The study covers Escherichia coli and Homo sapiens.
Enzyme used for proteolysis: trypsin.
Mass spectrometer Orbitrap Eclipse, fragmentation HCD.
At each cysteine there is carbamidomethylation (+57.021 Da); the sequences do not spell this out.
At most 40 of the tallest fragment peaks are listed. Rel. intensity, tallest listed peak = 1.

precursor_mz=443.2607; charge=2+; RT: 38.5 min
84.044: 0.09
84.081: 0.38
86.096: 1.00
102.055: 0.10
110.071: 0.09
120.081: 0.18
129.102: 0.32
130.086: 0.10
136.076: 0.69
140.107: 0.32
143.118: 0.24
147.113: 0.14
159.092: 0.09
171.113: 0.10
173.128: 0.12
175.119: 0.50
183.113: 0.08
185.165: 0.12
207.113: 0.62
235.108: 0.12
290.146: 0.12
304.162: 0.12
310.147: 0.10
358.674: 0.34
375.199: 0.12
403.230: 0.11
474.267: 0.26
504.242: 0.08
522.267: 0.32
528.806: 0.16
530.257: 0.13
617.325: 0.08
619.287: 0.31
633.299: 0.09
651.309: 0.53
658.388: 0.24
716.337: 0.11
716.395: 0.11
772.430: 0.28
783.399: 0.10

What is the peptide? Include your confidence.
INK[Propionyl]ALDR
Conf.: 90%
Competing matches: none

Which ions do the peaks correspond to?
y1 175.119, y2 290.146, y3 403.230, y4 474.267, y5 658.388, y6 772.430, immonium L/I 86.096

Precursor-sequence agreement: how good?
The error is -1.3 ppm, given a calculated m/z of 443.2613.

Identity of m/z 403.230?
m/z 403.230 is y3: the last 3 residues (LDR), charge 1+.